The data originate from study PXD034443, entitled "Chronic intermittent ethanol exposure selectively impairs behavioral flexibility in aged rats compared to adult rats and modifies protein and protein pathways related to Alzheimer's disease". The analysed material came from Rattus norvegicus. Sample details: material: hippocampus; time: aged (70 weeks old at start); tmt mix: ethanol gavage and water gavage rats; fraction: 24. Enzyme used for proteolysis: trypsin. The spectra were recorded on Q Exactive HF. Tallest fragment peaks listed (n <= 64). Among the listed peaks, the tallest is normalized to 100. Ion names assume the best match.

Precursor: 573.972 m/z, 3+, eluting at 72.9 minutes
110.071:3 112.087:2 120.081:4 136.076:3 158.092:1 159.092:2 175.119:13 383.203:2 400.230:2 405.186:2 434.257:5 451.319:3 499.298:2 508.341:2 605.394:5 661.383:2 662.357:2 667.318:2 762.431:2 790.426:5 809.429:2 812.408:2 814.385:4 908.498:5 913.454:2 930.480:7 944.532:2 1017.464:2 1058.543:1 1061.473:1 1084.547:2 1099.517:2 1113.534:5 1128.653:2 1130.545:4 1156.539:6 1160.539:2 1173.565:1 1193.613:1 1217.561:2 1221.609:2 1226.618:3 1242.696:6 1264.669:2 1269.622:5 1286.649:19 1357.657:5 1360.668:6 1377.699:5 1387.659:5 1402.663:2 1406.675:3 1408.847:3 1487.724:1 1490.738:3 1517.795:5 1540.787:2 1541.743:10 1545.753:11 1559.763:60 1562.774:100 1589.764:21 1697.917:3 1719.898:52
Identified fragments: y1 = 175.119, y4 = 400.230, y5 = 499.298, y6 = 662.357, y7 = 809.429, y8 = 908.498, y11 = 1173.565, y12 = 1286.649, b1 = 434.257, b4 = 661.383, b5 = 812.408, b7 = 1058.543, b8 = 1221.609, b10 = 1377.699, y1-17 = 158.092, y4-17 = 383.203, y10-17 = 1099.517, y11-17 = 1156.539, y12-17 = 1269.622, a8 = 1193.613, precursor = 1719.898, Imm-R-17 = 112.087, Imm-F = 120.081, Imm-Y = 136.076
Ranking:
  (tmtpro)-ELGGEVFYVGPAR with a sodium ion in place of a proton (+21.982 Da); the site is not settled	90%
Species: Rattus norvegicus